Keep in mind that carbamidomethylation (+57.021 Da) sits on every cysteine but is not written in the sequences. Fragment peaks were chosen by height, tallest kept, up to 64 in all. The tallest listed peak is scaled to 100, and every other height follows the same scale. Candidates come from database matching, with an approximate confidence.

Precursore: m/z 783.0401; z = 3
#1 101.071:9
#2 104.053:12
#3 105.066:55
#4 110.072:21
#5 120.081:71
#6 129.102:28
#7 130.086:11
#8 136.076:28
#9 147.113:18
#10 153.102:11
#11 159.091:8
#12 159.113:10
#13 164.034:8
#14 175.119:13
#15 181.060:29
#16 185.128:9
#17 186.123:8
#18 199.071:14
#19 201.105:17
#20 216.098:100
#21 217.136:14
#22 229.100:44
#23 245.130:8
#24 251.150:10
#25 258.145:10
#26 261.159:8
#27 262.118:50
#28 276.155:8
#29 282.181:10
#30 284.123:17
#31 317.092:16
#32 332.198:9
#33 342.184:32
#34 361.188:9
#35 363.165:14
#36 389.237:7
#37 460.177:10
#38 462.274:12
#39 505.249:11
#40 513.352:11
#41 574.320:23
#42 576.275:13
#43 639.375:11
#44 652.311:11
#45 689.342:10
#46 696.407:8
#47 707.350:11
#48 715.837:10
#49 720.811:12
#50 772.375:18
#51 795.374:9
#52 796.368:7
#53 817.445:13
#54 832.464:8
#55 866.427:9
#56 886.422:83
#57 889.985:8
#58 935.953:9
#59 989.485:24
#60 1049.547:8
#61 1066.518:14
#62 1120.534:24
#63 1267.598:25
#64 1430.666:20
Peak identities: 147.113 [y1 +K], 276.155 [y2 +E], 389.237 [y3 +L], 574.320 [y5 +GQ], 689.342 [y6 +D], 817.445 [y7 +K], 989.485 [y9 +GD], 1120.534 [y10 +M], 1267.598 [y11 +F], 1430.666 [y12 +Y], 715.837 [y12++], 772.375 [y13++ +L], 886.422 [y15++ +PM], 935.953 [y16++ +V], 1066.518 [y18++ +FN], 216.098 [b2 +SQ], 363.165 [b3 +F], 576.275 [b5 +NV], 129.102 [y1-H2O], 130.086 [y1-NH3], 258.145 [y2-H2O], 199.071 [b2-NH3], 460.177 [b4-NH3], 201.105 [int PM-CO], 217.136 [int ML-CO], 229.100 [int PM], 245.130 [int ML], 262.118 [int FN], 342.184 [int PML], 361.188 [int FNV], 505.249 [int PMLY], 652.311 [int PMLYF], 101.071 [immonium Q], 104.053 [immonium M], 120.081 [immonium F], 136.076 [immonium Y]
What it could be: {"SQFNVPMLYFMGDKDGQLEK": "99%"}
Modifications: none
Calculated mass: 2346.1024 Da
Precursor mass error: -1.7 ppm
Matched intensity: 70%
Protein: A-kinase anchor protein 4 (AKAP4, Q5JQC9)
Protein positions: 784-803
Order not fixed by the main ion series: S1-Q2, P6-M7, G12-D13, G16-Q17

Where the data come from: The biological material was derived from Homo sapiens. Sample details: material: ejaculated spermatozoa. Peptides were fragmented with HCD.